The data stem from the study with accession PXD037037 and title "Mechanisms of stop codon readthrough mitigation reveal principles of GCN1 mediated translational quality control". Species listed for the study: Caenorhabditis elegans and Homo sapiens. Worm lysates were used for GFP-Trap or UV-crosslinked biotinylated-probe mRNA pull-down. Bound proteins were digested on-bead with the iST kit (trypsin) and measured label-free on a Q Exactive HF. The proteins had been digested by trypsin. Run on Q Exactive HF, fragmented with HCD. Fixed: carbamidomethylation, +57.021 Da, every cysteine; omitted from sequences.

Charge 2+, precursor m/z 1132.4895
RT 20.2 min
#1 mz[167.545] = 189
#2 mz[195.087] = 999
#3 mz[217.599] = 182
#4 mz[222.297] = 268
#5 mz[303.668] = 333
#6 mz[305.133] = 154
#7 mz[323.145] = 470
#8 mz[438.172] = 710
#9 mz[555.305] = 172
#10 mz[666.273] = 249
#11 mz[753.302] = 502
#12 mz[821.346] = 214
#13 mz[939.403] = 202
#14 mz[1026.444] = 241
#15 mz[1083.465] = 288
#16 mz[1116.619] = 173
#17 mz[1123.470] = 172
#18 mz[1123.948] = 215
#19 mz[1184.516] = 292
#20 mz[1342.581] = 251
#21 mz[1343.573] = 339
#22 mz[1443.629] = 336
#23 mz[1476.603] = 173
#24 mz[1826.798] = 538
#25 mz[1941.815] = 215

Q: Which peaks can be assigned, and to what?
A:
666.273: y5
753.302: y6 +S
939.403: y8 +SV
1026.444: y9 +S
1083.465: y10 +G
1184.516: y11 +T
1342.581: y13 +GT
1443.629: y14 +T
1826.798: y18
1941.815: y19 +D
195.087: b2 +GH
323.145: b3 +Q
438.172: b4 +D
821.346: b8
305.133: b3-H2O
1123.470: prec-H2O(2+)
1343.573: y13 13C

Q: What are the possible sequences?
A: GHQDPSQATGTTGSSVSCTEEK (99%)

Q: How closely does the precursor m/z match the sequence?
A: The mass error is -0.6 ppm, as the calculated m/z is 1132.4902.